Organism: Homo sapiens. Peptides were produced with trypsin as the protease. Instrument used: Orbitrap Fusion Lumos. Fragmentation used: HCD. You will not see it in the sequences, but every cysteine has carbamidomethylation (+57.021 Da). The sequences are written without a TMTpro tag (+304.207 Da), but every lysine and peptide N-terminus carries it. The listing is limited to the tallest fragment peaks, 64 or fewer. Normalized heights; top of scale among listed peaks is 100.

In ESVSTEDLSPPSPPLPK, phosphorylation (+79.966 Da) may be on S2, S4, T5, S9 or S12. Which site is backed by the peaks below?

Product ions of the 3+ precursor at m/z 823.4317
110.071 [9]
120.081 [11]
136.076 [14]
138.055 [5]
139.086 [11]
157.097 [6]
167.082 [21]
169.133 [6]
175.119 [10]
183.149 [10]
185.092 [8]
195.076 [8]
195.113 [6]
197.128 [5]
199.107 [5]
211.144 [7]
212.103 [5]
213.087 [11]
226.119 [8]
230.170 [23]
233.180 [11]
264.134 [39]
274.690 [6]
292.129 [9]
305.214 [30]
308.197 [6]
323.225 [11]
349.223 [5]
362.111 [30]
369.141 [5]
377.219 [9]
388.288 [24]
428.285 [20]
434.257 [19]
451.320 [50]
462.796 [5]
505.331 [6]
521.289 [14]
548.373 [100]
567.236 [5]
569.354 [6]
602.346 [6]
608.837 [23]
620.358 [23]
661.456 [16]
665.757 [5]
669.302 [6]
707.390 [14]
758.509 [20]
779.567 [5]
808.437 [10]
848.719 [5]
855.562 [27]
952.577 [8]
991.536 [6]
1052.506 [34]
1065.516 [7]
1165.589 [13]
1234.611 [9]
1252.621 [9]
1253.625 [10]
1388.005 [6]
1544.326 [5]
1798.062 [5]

y8 2+ at 608.837 and b9 at 1252.621 will fit S12 but will not fit S9. Looking at y8 2+ at 608.837, b7 at 1052.506 and b8 at 1165.589, the match is with S12, not with T5. Judged by y8 2+ at 608.837, b4 at 707.390 and b7 at 1052.506, the fit is to S12 and not to S4. S12 is the site: ESVSTEDLSPPS[Phospho]PPLPK.

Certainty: very strong, 99%
Identified fragments: 451.320 = y1 | 548.373 = y2 | 274.690 = y2 2+ | 661.456 = y3 | 758.509 = y4 | 855.562 = y5 | 428.285 = y5 2+ | 608.837 = y8 2+ | 434.257 = b1 | 521.289 = b2 | 620.358 = b3 | 707.390 = b4 | 808.437 = b5 | 1052.506 = b7 | 1165.589 = b8 | 1252.621 = b9 | 462.796 = y6-H3PO4 2+ | 602.346 = b3-H2O | 1234.611 = b9-H2O | 157.097 = internal-SP-CO | 167.082 = internal-SP-H2O | 183.149 = internal-PL-CO | 185.092 = internal-SP | 195.113 = internal-PP | 211.144 = internal-PL | 308.197 = internal-PPL | 362.111 = internal-PPS[Phospho] | 669.302 = internal-PPS[Phospho]PPL | 305.214 = cleaved tag | 1253.625 = b9 isotope